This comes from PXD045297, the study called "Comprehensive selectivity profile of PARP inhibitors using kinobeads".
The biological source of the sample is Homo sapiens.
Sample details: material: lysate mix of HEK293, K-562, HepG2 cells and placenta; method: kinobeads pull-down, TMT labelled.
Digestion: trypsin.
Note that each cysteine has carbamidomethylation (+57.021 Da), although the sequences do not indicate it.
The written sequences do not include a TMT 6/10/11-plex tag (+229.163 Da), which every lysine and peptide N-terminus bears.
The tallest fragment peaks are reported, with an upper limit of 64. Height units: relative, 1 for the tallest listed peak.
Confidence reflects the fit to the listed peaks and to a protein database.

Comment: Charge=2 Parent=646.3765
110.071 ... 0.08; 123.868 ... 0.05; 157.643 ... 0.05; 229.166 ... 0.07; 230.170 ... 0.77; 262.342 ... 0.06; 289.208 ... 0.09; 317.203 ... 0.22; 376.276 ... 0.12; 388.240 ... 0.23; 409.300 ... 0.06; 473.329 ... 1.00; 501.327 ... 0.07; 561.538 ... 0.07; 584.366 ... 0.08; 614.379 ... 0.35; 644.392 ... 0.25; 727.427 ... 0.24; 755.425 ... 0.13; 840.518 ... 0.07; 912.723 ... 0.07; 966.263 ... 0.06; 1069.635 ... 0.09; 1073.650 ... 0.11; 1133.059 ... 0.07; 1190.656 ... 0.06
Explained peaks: 376.276 is y1+ +K, 473.329 is y2+ +P, 644.392 is y4+ +GN, 317.203 is b1+ +S, 388.240 is b2+ +A, 501.327 is b3+ +I, 727.427 is y5-CH4SO+, 840.518 is y6-CH4SO+, 584.366 is b4-CH4SO+, 755.425 is b6-CH4SO+, 289.208 is a1+, 614.379 is precursor-CH4SO++, 230.170 is whole tag
Sequence: SAIM(ox)GNPK
Chance of being right: 99%
PTMs: oxidation on M4
Explained intensity: 80%
Backbone bonds with an ion: 6 of 7
Peptide ends: one end was not made by the enzyme